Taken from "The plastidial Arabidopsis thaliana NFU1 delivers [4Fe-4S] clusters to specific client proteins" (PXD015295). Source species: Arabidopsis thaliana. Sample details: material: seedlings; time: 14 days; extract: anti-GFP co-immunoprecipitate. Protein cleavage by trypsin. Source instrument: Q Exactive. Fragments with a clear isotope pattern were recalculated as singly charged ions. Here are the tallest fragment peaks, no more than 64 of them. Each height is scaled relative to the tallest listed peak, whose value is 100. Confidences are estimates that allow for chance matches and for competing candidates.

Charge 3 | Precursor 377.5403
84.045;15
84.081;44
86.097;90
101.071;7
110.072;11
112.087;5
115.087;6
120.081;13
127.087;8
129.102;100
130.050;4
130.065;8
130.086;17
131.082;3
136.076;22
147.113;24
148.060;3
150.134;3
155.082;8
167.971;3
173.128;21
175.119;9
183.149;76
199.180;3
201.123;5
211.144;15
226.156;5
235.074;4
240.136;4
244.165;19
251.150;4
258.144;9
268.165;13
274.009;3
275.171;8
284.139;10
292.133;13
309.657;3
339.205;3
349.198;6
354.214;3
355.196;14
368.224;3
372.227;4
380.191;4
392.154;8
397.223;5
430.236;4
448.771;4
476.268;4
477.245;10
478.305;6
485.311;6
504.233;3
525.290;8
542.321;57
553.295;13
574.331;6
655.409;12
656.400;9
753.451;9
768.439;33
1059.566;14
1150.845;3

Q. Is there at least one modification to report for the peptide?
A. Yes, the peptide carries dioxidation on M2.

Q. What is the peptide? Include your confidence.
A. AM[Dioxidation]KPWIQPK - 0.85

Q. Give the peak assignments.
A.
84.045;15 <imm(Q-NH3)>
84.081;44 <imm(K-NH3)>
86.097;90 <imm(L/I)>
101.071;7 <imm(Q)>
110.072;11 <?>
112.087;5 <?>
115.087;6 <?>
120.081;13 <?>
127.087;8 <?>
129.102;100 <y1-H2O>
130.050;4 <?>
130.065;8 <?>
130.086;17 <y1-NH3>
131.082;3 <?>
136.076;22 <?>
147.113;24 <y1>
148.060;3 <?>
150.134;3 <?>
155.082;8 <?>
167.971;3 <?>
173.128;21 <?>
175.119;9 <?>
183.149;76 <?>
199.180;3 <?>
201.123;5 <?>
211.144;15 <?>
226.156;5 <y2-H2O>
235.074;4 <b2>
240.136;4 <?>
244.165;19 <y2>
251.150;4 <?>
258.144;9 <?>
268.165;13 <?>
274.009;3 <?>
275.171;8 <?>
284.139;10 <?>
292.133;13 <?>
309.657;3 <?>
339.205;3 <internal-IQP>
349.198;6 <?>
354.214;3 <y3-H2O>
355.196;14 <y3-NH3>
368.224;3 <?>
372.227;4 <y3>
380.191;4 <b6++>
392.154;8 <?>
397.223;5 <internal-PWI>
430.236;4 <?>
448.771;4 <y7++>
476.268;4 <?>
477.245;10 <?>
478.305;6 <?>
485.311;6 <y4>
504.233;3 <?>
525.290;8 <?>
542.321;57 <?>
553.295;13 <?>
574.331;6 <?>
655.409;12 <?>
656.400;9 <?>
753.451;9 <?>
768.439;33 <y6>
1059.566;14 <y8>
1150.845;3 <?>

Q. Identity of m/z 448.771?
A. The ion y7++ gives the peak at m/z 448.771; it corresponds to the last 7 residues (KPWIQPK), charge 2+.

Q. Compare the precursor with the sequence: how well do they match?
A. By calculation the m/z is 377.5391, which means an error of +3.2 ppm.

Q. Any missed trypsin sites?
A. It has none.